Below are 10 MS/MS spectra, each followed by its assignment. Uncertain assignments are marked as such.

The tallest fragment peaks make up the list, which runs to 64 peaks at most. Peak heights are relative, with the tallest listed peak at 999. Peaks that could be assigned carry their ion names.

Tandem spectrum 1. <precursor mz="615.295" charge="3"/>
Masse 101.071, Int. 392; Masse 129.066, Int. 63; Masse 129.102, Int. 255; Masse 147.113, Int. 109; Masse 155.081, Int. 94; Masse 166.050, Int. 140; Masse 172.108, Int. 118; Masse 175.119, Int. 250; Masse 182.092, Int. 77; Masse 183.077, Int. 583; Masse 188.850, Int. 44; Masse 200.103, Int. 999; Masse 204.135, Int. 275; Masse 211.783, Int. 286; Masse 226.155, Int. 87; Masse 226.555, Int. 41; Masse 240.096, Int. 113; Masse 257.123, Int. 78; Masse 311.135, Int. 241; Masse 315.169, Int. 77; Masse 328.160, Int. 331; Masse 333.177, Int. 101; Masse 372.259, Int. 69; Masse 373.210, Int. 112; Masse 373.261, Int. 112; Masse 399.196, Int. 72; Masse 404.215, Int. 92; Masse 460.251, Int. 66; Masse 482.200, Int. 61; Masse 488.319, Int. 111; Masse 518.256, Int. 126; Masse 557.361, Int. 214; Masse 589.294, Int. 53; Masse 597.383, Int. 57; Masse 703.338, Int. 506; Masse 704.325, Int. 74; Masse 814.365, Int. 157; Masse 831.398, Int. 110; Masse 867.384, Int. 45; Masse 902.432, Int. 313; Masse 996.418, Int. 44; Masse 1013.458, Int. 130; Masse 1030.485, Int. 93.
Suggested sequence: none found
Precursor neutral mass: 1842.863 Da

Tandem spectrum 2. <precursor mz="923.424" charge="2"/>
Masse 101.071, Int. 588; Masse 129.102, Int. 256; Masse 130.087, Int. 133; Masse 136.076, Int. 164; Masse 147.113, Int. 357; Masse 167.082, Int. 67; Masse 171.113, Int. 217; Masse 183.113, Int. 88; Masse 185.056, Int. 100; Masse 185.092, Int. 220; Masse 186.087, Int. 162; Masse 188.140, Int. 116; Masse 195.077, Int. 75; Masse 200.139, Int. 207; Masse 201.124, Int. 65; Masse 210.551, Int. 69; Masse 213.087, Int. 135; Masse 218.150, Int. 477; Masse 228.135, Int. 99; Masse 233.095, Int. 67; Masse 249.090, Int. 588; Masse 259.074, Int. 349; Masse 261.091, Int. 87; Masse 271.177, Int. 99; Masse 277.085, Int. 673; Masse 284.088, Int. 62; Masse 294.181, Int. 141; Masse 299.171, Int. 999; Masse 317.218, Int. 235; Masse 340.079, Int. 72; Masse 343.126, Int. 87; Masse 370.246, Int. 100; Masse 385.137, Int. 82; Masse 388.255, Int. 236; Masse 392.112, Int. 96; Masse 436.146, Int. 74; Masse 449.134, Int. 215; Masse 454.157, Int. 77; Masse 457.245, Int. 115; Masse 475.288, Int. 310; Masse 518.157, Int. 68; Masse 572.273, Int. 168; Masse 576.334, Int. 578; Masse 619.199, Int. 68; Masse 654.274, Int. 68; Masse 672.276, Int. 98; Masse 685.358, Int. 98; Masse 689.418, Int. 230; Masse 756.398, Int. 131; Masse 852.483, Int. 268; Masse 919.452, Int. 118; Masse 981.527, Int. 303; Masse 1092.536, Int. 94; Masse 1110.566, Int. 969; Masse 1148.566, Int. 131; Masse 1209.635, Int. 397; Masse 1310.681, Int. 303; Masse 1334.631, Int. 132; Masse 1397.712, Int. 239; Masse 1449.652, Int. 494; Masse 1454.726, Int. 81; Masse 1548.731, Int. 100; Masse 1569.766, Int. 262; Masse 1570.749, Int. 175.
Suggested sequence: no peptide assigned
Precursor neutral mass: 1844.833 Da

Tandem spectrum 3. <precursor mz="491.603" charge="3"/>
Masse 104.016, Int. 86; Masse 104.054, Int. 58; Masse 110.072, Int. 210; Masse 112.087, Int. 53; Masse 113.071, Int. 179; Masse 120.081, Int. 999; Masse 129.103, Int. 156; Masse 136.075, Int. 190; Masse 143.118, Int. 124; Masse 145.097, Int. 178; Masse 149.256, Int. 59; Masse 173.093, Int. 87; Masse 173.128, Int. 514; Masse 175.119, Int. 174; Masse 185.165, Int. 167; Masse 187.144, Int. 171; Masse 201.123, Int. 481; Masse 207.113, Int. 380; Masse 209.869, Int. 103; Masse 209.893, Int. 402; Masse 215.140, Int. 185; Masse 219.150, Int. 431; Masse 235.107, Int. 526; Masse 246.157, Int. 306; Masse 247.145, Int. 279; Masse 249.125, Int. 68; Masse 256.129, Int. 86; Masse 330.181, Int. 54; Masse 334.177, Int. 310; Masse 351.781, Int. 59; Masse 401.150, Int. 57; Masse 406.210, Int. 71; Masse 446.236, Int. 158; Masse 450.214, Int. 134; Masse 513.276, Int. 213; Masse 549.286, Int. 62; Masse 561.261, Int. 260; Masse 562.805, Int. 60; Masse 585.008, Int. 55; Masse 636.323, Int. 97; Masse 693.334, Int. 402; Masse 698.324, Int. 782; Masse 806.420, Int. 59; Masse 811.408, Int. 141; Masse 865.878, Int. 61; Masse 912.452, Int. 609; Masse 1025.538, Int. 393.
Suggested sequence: unassigned
Precursor neutral mass: 1471.787 Da

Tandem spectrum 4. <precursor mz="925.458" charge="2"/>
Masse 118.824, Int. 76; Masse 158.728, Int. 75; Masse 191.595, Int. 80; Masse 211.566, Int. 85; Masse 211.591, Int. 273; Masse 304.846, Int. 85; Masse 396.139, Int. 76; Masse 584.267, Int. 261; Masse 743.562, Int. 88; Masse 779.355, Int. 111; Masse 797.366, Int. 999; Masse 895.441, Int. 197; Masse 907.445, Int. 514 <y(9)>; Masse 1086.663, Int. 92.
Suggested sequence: GETLGIVGESGC[+71.0371]GKSTAGR (tentative, 55%)
Precursor neutral mass: 1848.901 Da

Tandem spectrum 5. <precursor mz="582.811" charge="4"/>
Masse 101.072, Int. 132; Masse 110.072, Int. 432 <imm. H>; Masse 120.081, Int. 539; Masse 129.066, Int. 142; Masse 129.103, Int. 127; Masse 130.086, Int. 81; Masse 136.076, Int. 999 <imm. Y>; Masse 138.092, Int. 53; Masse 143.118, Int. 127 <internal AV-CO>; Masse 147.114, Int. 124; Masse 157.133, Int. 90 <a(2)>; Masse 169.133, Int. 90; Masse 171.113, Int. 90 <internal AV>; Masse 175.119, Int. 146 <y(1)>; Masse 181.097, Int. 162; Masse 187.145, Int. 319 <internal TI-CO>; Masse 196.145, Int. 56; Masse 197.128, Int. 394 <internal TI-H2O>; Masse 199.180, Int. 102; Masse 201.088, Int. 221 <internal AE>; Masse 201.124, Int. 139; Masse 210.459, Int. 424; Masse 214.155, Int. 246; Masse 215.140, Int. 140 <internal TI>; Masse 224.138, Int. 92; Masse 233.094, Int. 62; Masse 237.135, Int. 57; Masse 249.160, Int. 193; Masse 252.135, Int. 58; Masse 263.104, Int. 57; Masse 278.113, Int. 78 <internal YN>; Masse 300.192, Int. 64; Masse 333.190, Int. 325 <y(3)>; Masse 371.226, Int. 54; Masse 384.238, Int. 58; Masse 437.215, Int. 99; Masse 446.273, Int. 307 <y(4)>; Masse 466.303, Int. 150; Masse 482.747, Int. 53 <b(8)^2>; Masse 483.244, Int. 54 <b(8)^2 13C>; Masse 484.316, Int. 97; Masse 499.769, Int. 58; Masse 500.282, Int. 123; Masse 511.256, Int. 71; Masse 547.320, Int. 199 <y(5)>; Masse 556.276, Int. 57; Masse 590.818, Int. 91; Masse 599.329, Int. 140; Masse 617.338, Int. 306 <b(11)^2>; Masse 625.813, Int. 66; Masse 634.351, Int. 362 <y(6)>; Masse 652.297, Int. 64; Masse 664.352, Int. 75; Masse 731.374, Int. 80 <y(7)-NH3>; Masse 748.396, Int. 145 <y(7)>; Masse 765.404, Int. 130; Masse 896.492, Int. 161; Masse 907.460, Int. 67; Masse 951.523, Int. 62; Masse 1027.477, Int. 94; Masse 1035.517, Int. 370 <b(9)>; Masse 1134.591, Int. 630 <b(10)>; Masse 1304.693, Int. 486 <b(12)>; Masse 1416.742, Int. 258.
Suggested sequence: LAEHRDLEAVVAIYNSTIASR (confident, 99%)
Calculated mass: 2327.2234 Da
Explained intensity: 56%
Backbone bonds with an ion: 11 of 20
Organism: Bacillus subtilis
Precursor neutral mass: 2327.215 Da
Residues whose order the peaks leave open: L1-E8, I13-Y14, A19-S20

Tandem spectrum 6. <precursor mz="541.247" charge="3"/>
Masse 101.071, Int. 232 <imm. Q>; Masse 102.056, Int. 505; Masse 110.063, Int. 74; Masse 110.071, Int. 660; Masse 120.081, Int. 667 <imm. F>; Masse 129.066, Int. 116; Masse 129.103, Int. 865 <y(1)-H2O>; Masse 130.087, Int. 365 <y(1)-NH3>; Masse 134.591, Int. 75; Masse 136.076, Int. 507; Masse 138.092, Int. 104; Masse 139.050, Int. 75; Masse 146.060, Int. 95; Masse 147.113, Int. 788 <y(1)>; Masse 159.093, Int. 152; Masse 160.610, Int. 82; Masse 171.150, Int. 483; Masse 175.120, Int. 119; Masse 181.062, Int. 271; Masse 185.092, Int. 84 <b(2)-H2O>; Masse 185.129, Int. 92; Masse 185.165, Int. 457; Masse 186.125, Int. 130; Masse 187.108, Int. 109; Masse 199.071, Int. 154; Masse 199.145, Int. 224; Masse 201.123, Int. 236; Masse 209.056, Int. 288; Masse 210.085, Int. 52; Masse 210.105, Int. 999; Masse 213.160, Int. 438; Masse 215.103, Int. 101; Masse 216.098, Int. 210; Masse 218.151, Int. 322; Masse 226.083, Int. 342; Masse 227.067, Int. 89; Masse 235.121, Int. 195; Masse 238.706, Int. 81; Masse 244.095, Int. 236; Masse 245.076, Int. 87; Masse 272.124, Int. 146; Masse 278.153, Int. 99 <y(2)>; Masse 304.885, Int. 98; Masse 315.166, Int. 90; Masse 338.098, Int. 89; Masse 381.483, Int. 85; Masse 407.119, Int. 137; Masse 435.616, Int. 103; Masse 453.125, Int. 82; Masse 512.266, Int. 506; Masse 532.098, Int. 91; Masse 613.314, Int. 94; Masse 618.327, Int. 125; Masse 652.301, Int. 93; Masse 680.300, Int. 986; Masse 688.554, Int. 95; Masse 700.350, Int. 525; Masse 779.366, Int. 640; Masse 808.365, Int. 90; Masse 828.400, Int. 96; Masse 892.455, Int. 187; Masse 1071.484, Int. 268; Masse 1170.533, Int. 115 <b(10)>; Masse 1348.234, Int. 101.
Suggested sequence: TTC[+71.0371]SRQFTSSSSMK (tentative, 50%)
Precursor neutral mass: 1620.719 Da

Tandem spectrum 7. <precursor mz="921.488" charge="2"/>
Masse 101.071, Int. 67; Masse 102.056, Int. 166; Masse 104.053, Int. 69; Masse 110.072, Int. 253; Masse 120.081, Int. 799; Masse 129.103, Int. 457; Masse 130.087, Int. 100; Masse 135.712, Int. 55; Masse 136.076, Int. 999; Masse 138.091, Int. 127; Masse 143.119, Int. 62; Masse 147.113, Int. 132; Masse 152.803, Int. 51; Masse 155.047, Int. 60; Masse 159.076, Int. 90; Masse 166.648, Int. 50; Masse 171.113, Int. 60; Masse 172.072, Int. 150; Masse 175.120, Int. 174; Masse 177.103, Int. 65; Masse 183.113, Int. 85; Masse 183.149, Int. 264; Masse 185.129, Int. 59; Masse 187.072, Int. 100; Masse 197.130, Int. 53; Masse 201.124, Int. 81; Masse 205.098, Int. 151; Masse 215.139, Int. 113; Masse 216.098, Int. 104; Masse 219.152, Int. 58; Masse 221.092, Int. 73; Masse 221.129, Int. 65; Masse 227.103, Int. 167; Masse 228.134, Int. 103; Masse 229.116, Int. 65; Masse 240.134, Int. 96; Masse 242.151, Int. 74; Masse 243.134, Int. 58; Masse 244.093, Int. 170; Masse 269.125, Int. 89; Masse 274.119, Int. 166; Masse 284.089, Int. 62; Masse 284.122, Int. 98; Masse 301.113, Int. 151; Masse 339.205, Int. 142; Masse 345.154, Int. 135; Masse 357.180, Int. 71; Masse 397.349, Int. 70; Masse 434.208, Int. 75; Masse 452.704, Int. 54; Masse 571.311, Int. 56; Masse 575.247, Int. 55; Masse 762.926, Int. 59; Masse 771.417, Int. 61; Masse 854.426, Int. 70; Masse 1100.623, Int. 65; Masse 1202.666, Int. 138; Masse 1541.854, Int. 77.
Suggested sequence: unassigned
Precursor neutral mass: 1840.961 Da

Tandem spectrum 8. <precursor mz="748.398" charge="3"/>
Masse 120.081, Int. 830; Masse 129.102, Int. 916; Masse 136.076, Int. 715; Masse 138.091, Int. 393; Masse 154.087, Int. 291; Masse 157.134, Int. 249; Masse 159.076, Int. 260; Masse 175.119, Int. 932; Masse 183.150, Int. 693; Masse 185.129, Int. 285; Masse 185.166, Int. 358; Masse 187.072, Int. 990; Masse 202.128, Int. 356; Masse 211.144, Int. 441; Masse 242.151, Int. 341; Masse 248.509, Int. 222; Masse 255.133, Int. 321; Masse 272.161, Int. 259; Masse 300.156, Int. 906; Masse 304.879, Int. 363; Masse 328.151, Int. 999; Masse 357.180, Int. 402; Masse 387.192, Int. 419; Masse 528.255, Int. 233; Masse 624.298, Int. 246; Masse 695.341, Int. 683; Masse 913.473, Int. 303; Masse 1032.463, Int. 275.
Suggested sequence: unidentified
Precursor neutral mass: 2242.172 Da

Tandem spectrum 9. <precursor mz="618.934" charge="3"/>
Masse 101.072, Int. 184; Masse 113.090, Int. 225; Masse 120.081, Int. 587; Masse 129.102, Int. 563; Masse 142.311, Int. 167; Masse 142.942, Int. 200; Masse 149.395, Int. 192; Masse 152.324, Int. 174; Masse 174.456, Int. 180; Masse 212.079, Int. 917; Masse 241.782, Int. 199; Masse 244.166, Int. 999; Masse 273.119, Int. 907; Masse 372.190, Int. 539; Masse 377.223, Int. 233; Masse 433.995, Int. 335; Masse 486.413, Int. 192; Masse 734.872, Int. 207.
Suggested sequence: not identified
Precursor neutral mass: 1853.780 Da

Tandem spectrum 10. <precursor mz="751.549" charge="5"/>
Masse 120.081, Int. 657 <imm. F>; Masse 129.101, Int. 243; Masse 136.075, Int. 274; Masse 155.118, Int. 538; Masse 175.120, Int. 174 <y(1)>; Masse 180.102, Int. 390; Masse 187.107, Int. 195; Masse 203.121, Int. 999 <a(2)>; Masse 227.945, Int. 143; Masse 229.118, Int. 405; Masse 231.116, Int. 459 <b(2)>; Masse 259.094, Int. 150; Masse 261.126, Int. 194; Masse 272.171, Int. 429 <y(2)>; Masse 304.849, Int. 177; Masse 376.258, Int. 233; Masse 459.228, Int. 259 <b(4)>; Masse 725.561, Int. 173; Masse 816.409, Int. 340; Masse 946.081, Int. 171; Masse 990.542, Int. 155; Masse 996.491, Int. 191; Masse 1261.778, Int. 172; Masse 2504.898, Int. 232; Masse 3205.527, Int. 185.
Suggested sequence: VMIDVIGEEELMFSEHHAC[+71.0371]PHC[+71.0371]GFSIGELEPR (tentative, 60%)
Precursor neutral mass: 3752.709 Da

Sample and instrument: The sample was prepared from Bacillus subtilis subsp. subtilis str. 168. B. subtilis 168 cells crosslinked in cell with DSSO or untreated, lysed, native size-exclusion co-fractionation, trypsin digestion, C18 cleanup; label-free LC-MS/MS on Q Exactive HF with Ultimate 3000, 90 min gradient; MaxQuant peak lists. Protein digestion was performed with trypsin.